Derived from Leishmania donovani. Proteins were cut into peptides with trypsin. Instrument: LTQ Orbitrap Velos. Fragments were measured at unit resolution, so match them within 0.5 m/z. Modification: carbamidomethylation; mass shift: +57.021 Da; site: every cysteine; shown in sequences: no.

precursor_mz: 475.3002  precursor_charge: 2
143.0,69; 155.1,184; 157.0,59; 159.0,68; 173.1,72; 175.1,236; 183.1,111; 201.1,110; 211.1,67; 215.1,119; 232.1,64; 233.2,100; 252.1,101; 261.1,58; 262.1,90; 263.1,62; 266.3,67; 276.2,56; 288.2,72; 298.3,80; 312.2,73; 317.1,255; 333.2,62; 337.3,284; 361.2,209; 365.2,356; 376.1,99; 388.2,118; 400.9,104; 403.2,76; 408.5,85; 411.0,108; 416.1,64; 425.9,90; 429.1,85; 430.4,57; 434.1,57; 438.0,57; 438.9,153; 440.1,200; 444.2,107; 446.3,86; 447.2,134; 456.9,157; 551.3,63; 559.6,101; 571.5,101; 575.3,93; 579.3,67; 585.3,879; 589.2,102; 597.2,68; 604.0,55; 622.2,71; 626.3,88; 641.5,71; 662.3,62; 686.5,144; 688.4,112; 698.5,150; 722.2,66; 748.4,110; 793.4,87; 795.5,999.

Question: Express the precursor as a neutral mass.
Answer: That works out to 948.586 Da: (m/z − 1.00728) × 2.

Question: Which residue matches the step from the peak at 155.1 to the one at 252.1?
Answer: The gap comes to 97.0. The residue that fits is proline (P), residue mass 97.1.

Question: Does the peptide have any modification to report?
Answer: No reportable modification.

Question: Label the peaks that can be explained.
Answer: 175.1 is y1 | 288.2 is y2 | 585.3 is y5 | 698.5 is y6 | 795.5 is y7 | 155.1 is b2 | 252.1 is b3 | 365.2 is b4 | 662.3 is b7 | 157.0 is y1-H2O | 444.2 is b5-H2O

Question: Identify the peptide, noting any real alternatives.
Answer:
#1 GPPLPVTLR, near certain

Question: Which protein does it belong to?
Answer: Phosphopantothenoylcysteine decarboxylase, putative (LDBPK_301550, A0A3Q8IBY6), residues 241 to 249.

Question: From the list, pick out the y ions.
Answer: y1, y2, y5, y6 and y7.